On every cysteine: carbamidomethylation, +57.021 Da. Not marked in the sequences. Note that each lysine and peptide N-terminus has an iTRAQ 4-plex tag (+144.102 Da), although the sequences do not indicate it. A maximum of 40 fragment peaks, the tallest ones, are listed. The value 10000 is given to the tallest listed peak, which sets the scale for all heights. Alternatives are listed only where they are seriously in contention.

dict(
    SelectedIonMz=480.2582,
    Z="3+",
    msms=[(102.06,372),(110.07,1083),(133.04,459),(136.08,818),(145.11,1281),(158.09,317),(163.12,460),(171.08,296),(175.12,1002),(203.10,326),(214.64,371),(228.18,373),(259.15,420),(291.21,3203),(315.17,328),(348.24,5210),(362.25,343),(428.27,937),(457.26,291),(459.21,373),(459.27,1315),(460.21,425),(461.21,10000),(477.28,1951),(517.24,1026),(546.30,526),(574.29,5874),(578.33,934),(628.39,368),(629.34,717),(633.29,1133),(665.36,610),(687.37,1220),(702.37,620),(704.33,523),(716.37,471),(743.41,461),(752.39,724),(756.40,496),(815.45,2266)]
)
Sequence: NSDILSSTEGK, probability 0.99
Monoisotopic mass: 1437.7555 Da; Share of listed intensity explained: 68%; Protein's organism: Mus musculus; Neutral mass: 1437.753 Da; Order not shown by the fragments: S2-D3
What each peak is: y1 291.21 | y2 348.24 | y3 477.28 | y4 578.33 | y5 665.36 | y6 752.39 | b1 259.15 | b3 461.21 | b4 574.29 | b5 687.37 | y3-H2O 459.27 | b6-H2O 756.40 | a4 546.30 | imm(E) 102.06 | intact tag 145.11

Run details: Taxonomy: Mus musculus. The sample: material: sperm; itraq mix: Cmtm4 knockout and wild type. The enzyme used for digestion was trypsin. Measurements were performed with Q Exactive as the instrument.